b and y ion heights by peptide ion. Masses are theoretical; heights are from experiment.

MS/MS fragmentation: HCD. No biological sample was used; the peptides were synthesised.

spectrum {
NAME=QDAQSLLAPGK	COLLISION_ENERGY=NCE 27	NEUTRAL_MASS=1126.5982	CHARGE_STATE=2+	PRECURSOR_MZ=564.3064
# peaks
301.187 / 1.000 <y3>
372.224 / 0.380 <y4>
685.424 / 0.290 <y7>
485.308 / 0.160 <y5>
315.130 / 0.140 <b3>
244.093 / 0.130 <b2>
884.520 / 0.130 <y9>
598.392 / 0.110 <y6>
204.134 / 0.070 <y2>
813.483 / 0.070 <y8>
147.113 / 0.040 <y1>
999.547 / 0.040 <y10>
443.188 / 0.030 <b4>
407.245 / 0.020 <y8^2+>
756.389 / 0.020 <b7>
827.426 / 0.020 <b8>
643.305 / 0.010 <b6>
}

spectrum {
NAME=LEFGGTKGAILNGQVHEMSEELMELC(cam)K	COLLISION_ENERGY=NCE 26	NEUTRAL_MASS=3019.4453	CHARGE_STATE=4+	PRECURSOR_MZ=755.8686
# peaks
926.780 / 1.000 <y25^3+>
243.134 / 0.594 <b2>
877.757 / 0.232 <y24^3+>
680.311 / 0.217 <y5>
967.426 / 0.203 <y16^2+>
969.794 / 0.145 <y26^3+>
974.531 / 0.130 <b10>
549.270 / 0.116 <y4>
861.446 / 0.116 <b9>
1023.968 / 0.116 <y17^2+>
1114.536 / 0.116 <b21^2+>
910.405 / 0.101 <y15^2+>
307.143 / 0.087 <y2>
793.395 / 0.087 <y6>
420.228 / 0.072 <y3>
768.331 / 0.072 <y12^2+>
922.437 / 0.072 <y7>
1050.015 / 0.072 <b20^2+>
1116.029 / 0.058 <y19^2+>
147.113 / 0.043 <y1>
858.750 / 0.043 <y23^3+>
1138.512 / 0.043 <y9>
340.659 / 0.029 <y5^2+>
390.202 / 0.029 <b3>
431.227 / 0.029 <b9^2+>
487.769 / 0.029 <b10^2+>
806.060 / 0.029 <y21^3+>
817.865 / 0.029 <y13^2+>
941.978 / 0.029 <b18^2+>
1051.480 / 0.029 <y8>
1144.540 / 0.029 <y20^2+>
1171.078 / 0.029 <b22^2+>
1269.552 / 0.029 <y10>
1398.595 / 0.029 <y11>
397.201 / 0.014 <y6^2+>
743.360 / 0.014 <b21^3+>
744.355 / 0.014 <y19^3+>
876.457 / 0.014 <b17^2+>
1535.654 / 0.014 <y12>
}

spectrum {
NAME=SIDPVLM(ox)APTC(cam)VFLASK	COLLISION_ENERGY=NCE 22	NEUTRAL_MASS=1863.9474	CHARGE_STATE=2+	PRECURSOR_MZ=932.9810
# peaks
775.409 / 1.000 <y14^2+>
832.923 / 0.380 <y15^2+>
1022.534 / 0.260 <y9>
1093.571 / 0.210 <y10>
1240.606 / 0.200 <y11>
625.356 / 0.140 <b6>
772.391 / 0.140 <b7>
843.428 / 0.140 <b8>
1353.691 / 0.130 <y12>
512.271 / 0.090 <b5>
234.145 / 0.060 <y2>
305.182 / 0.060 <y3>
413.203 / 0.040 <b4>
565.334 / 0.040 <y5>
677.349 / 0.040 <y12^2+>
316.150 / 0.030 <b3>
418.266 / 0.030 <y4>
1549.812 / 0.020 <y14>
1560.780 / 0.020 <b14>
1631.817 / 0.020 <b15>
147.113 / 0.010 <y1>
201.123 / 0.010 <b2>
1300.628 / 0.010 <b12>
1447.696 / 0.010 <b13>
}

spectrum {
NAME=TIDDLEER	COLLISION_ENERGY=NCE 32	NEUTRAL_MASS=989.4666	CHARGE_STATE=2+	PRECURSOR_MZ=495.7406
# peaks
776.342 / 1.000 <y6>
546.288 / 0.210 <y4>
661.315 / 0.170 <y5>
215.139 / 0.120 <b2>
304.162 / 0.120 <y2>
175.119 / 0.070 <y1>
433.204 / 0.040 <y3>
889.426 / 0.030 <y7>
330.166 / 0.020 <b3>
}

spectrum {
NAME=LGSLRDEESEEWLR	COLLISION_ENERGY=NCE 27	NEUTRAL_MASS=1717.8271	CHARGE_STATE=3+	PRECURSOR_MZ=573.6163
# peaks
803.379 / 1.000 <y13^2+>
774.868 / 0.430 <y12^2+>
603.325 / 0.210 <y4>
474.282 / 0.170 <y3>
819.400 / 0.130 <y6>
171.113 / 0.120 <b2>
732.367 / 0.100 <y5>
175.119 / 0.070 <y1>
288.203 / 0.060 <y2>
731.352 / 0.060 <y11^2+>
900.442 / 0.060 <b8>
450.725 / 0.040 <b8^2+>
674.810 / 0.040 <y10^2+>
410.203 / 0.030 <y6^2+>
494.241 / 0.030 <b9^2+>
558.762 / 0.030 <b10^2+>
771.400 / 0.030 <b7>
987.474 / 0.030 <b9>
258.145 / 0.020 <b3>
386.203 / 0.020 <b7^2+>
623.283 / 0.020 <b11^2+>
948.442 / 0.020 <y7>
1116.517 / 0.020 <b10>
1245.559 / 0.010 <b11>
}

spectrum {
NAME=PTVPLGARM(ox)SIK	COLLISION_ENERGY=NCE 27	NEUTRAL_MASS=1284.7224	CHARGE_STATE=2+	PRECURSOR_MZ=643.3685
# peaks
988.561 / 1.000 <y9>
494.784 / 0.510 <y9^2+>
544.318 / 0.300 <y10^2+>
199.108 / 0.250 <b2>
298.176 / 0.250 <b3>
778.424 / 0.090 <y7>
147.113 / 0.070 <y1>
594.842 / 0.070 <y11^2+>
1087.629 / 0.060 <y10>
570.316 / 0.050 <b11^2+>
891.508 / 0.040 <y8>
1139.624 / 0.040 <b11>
513.774 / 0.030 <b10^2+>
395.229 / 0.020 <b4>
508.313 / 0.020 <b5>
721.403 / 0.020 <y6>
1188.677 / 0.020 <y11>
260.197 / 0.010 <y2>
650.365 / 0.010 <y5>
1026.540 / 0.010 <b10>
}

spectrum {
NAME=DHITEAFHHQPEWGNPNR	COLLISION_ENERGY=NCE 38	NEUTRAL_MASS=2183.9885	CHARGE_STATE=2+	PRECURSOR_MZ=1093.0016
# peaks
253.093 / 1.000 <b2>
969.454 / 0.500 <y8>
366.177 / 0.350 <b3>
667.305 / 0.260 <b6>
175.119 / 0.240 <y1>
1234.571 / 0.230 <y10>
743.358 / 0.220 <y6>
1097.512 / 0.150 <y9>
386.215 / 0.120 <y3>
814.373 / 0.120 <b7>
467.225 / 0.110 <b4>
557.279 / 0.100 <y5>
596.267 / 0.100 <b5>
1371.630 / 0.080 <y11>
951.432 / 0.070 <b8>
500.258 / 0.040 <y4>
}

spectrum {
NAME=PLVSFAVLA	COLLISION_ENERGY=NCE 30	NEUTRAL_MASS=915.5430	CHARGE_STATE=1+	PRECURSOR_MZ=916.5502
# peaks
615.350 / 1.000 <b6>
310.213 / 0.660 <b3>
211.144 / 0.640 <b2>
714.419 / 0.400 <b7>
397.245 / 0.330 <b4>
544.313 / 0.190 <b5>
827.503 / 0.090 <b8>
203.139 / 0.020 <y2>
}

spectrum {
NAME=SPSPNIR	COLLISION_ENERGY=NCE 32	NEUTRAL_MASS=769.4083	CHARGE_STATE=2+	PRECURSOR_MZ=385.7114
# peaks
499.299 / 1.000 <y4>
586.331 / 0.880 <y5>
185.092 / 0.510 <b2>
175.119 / 0.440 <y1>
250.153 / 0.270 <y4^2+>
342.195 / 0.230 <y6^2+>
402.246 / 0.130 <y3>
288.203 / 0.090 <y2>
293.669 / 0.060 <y5^2+>
683.383 / 0.050 <y6>
272.124 / 0.040 <b3>
483.220 / 0.040 <b5>
}